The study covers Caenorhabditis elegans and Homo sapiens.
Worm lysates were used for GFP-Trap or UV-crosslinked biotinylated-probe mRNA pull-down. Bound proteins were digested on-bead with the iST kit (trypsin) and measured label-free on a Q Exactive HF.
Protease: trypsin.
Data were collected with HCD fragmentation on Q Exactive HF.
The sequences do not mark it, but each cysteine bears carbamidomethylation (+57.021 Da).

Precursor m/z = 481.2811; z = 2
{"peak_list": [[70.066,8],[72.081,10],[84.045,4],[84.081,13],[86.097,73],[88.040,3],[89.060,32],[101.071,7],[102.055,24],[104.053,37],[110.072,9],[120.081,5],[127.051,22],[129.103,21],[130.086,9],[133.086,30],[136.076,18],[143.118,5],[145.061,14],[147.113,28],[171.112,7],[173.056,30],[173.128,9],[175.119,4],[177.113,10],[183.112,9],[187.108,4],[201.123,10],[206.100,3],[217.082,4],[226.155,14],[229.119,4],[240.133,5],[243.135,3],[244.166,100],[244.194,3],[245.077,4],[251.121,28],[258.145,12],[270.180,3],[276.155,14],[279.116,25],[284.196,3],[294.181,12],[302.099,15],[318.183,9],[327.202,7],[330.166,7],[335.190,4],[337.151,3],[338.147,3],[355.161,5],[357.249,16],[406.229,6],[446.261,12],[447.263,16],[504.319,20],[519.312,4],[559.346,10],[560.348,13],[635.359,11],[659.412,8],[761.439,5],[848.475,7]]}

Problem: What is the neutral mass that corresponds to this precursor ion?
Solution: A neutral mass of 960.548 Da follows from (m/z − 1.00728) × 2.

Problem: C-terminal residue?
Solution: K = lysine.

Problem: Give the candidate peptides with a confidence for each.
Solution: ISELIATSK (0.99)

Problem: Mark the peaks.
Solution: y1 at 147.113; y3 at 335.190; y4 at 406.229; y5 at 519.312; y7 at 761.439; y8 at 848.475; b2 at 201.123; b3 at 330.166; y1-18 at 129.103; y1-17 at 130.086; b2-18 at 183.112; a2 at 173.128; immonium E-18 at 84.045; immonium K-17 at 84.081; immonium L/I at 86.097; immonium E at 102.055

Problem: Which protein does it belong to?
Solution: Domain of unknown function WSN domain-containing protein (CELE_M70.1, U4PFG4, Caenorhabditis elegans), residues 441 to 449 (not unique: other genes encoding it, 1).